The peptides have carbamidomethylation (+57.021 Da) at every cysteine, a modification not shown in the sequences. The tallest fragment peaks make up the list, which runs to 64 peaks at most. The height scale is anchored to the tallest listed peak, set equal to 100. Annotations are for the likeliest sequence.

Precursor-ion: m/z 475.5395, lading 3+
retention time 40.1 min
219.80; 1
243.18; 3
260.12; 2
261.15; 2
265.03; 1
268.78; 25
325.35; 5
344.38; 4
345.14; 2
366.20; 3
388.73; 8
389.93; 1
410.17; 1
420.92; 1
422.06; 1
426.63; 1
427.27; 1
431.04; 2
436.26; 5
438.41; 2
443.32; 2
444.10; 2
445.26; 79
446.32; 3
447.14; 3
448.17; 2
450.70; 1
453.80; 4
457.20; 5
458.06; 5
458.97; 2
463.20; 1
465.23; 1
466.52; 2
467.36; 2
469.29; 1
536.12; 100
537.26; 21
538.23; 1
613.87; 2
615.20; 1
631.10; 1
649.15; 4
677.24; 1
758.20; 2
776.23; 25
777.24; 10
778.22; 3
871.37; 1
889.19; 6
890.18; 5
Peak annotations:
536.12 → y4
268.78 → y4++
649.15 → y5
776.23 → b7
388.73 → b7++
889.19 → b8
445.26 → b8++
436.26 → b8-H2O++
537.26 → y4 isotope
777.24 → b7 isotope
Peptide call: AQMCADVLPS(ph)PR
Confidence: strong, 90%
Elemental formula: C55H94N17O21PS2
Mass error: -1.6 ppm
Bonds covered: 2 of 11
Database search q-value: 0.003
Source protein: DNA topoisomerase 2-alpha (Top2a, Q01320)

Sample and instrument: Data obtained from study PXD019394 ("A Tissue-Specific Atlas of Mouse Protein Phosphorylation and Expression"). The sample was obtained from Mus musculus. Recorded for this sample: run type: fraction series; material: testis; extract: phosphopeptides, SCX-IMAC enrichment; fraction: 4. The peptides result from digestion with trypsin. Spectra were acquired by CID fragmentation; the instrument was LTQ Orbitrap. Fragment masses are of low resolution, good to about 0.5 m/z.